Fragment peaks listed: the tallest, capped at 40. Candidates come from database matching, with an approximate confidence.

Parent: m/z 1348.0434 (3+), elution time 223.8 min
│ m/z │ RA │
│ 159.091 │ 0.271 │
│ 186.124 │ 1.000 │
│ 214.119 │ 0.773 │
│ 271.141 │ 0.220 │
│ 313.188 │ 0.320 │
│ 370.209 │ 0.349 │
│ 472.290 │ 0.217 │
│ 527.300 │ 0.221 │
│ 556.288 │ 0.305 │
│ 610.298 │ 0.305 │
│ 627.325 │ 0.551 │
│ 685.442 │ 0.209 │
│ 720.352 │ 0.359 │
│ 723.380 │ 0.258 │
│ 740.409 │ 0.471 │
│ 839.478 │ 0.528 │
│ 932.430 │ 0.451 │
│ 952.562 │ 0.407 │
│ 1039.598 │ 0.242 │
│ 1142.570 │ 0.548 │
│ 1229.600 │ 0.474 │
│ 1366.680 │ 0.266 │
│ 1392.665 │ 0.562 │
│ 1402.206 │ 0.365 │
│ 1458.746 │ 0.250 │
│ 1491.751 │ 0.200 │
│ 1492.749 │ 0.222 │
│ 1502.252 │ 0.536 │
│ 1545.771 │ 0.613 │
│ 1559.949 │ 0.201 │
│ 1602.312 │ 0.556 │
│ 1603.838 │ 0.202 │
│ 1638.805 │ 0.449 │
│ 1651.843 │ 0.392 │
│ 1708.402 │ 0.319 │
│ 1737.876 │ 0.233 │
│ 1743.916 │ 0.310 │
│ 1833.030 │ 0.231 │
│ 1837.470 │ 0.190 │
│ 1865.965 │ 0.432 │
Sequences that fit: {"[Carbamidomethyl]-GVVGWALVLSSLAAWIYMAMKVFVYSPIPDSLSEER": "40%"}
Observed mass: 4041.108 Da
Annotated peaks: 159.091 [immonium W]; 186.124 [a2]; 214.119 [b2]; 313.188 [b3]; 370.209 [b4]; 556.288 [b5]; 627.325 [b6]; 720.352 [y6]; 740.409 [b7]; 839.478 [b8]; 932.430 [y8]; 952.562 [b9]; 1039.598 [b10]; 1142.570 [y10]; 1229.600 [y11]; 1366.680 [y23^2]; 1392.665 [y12]; 1402.206 [y24^2]; 1458.746 [y25^2]; 1502.252 [y26^2]; 1545.771 [y27^2]; 1602.312 [y28^2]; 1638.805 [y14]; 1651.843 [y29^2]; 1708.402 [y30^2]; 1737.876 [y15]; 1743.916 [y31^2]; 1865.965 [y16]

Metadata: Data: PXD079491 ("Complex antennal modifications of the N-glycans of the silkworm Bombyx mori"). The sample material stems from Bombyx mori. The study characterises the N-glycome and N-glycoproteome of the silkworm Bombyx mori larvae and pupae, including virus-susceptible and virus-resistant strains, and finds glucuronylated and phosphorylcholine-modified glycans. The deposited run is a HILIC-enriched tryptic glycopeptide sample used to identify which proteins carry these glycans. The sample was digested using trypsin. Spectra from Q Exactive HF, fragmentation method HCD.